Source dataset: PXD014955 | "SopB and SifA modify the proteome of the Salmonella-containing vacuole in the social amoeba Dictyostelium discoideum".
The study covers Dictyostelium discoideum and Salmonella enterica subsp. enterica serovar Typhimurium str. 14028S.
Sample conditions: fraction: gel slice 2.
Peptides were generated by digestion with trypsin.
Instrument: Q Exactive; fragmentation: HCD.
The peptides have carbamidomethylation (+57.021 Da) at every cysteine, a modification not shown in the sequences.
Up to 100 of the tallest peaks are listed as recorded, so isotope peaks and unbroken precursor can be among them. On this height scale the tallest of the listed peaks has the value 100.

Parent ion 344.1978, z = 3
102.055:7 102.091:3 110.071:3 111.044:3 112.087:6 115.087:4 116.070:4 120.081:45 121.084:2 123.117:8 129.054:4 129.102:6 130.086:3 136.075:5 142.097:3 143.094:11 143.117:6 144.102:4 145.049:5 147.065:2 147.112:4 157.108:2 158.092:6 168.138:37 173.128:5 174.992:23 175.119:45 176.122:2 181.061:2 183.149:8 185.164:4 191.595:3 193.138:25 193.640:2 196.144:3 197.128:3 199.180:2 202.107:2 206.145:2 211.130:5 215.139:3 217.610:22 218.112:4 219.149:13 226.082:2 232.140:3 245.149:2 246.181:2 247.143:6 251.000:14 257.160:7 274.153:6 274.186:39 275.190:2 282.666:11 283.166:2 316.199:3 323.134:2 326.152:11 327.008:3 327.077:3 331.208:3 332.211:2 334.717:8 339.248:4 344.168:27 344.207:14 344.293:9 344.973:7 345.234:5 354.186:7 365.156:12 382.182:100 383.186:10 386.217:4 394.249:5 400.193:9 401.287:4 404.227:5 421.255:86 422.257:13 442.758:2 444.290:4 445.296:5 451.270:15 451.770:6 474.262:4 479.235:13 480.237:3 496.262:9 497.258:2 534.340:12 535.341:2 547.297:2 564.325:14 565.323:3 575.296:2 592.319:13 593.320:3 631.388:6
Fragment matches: 175.119 y1 +R | 274.186 y2 +V | 421.255 y3 +F | 211.130 y3(2+) | 534.340 y4 +I | 631.388 y5 +P | 316.199 y5(2+) | 394.249 y6(2+) +R | 451.270 y7(2+) +N | 400.193 b3 +ENR | 157.108 y1-H2O | 158.092 y1-NH3 | 257.160 y2-NH3 | 404.227 y3-NH3 | 442.758 y7-NH3(2+) | 226.082 b2-H2O | 382.182 b3-H2O | 191.595 b3-H2O(2+) | 479.235 b4-H2O | 592.319 b5-H2O | 102.055 a1 | 219.149 FV-CO internal | 247.143 FV internal | 112.087 immonium R-NH3 | 120.081 immonium F | 121.084 immonium F M+1 | 176.122 y1 M+1 | 275.190 y2 M+1 | 383.186 b3-H2O M+1 | 422.257 y3 M+1 | 451.770 y7(2+) M+1 | 480.237 b4-H2O M+1 | 535.341 y4 M+1 | 593.320 b5-H2O M+1
Putative peptide: ENRPIFVR
Confidence: firm
PTMs: none
Elemental formula: C46H75N15O12
Calculated mass: 1029.5720 Da
Error: -0.4 ppm
Intensity explained: 53%
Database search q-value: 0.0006
Protein match: Myosin-I heavy chain (myoI, Q9U1M8)
Species: Dictyostelium discoideum
Neutral mass: 1029.572 Da
Residues whose order the peaks leave open: none